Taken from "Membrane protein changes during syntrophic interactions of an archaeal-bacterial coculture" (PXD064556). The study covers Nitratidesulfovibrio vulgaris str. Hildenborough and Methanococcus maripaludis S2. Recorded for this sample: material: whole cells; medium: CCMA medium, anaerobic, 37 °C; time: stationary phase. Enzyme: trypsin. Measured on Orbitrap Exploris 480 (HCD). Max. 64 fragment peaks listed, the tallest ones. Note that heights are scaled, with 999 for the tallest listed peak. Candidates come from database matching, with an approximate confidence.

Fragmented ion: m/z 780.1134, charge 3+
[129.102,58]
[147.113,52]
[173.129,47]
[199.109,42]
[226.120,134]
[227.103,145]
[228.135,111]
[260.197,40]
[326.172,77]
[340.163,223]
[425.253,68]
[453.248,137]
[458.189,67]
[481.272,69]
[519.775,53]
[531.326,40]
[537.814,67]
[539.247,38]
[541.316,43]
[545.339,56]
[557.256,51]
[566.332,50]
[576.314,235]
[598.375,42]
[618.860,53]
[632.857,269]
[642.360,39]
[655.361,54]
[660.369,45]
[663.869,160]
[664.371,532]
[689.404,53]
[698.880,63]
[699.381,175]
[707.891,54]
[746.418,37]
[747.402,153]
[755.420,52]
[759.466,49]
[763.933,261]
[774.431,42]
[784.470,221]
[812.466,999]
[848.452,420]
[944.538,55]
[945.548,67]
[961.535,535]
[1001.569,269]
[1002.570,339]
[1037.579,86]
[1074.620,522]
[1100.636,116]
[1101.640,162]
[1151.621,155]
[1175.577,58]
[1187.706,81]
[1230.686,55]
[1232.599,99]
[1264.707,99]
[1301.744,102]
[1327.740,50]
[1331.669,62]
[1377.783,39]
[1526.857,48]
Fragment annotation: y1+ +K = 147.11; y4+ +EVR = 531.33; y5+ +E = 660.37; y6+ +S = 747.40; y7+ +T = 848.45; y8+ +I = 961.54; y8++ = 481.27; y9+ +I = 1074.62; y9++ = 537.81; y10+ +I = 1187.71; y11+ +N = 1301.74; y13+ +PQ = 1526.86; y13++ = 763.93; b5+ = 541.32; b6+ +T = 642.36; b7+ +G = 699.38; b8+ +I = 812.47; b10+ +PQ = 1037.58; b11+ +N = 1151.62; b11++ = 576.31; b12+ +I = 1264.71; b12++ = 632.86; b13+ +I = 1377.78; b13++ = 689.40; y1-H2O+ = 129.10; y13-NH3++ = 755.42; a8+ = 784.47; prec-NH3+++ = 774.43; int PQ = 226.12; int NI = 228.14; int PQN = 340.16; int IPQN = 453.25; int PQNII = 566.33
ID: GRDLVTGIPQNIIITSEEVRK
Confidence: 99%
Modifications: none; Theoretical neutral mass: 2337.3016 Da; Precursor mass error: +7.2 ppm; Matched intensity: 65%; Bonds covered: 13 of 20; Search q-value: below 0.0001; Species: Nitratidesulfovibrio vulgaris; Measured neutral mass: 2337.318 Da
Apparently also in the isolation window: SGSPEVGGQTLGDILK (2+, m/z 779.41): y2+ = 260.20; b5+ = 458.19; b6+ = 557.26; y7+ = 759.47; y10+ = 1001.57; y11+ = 1100.64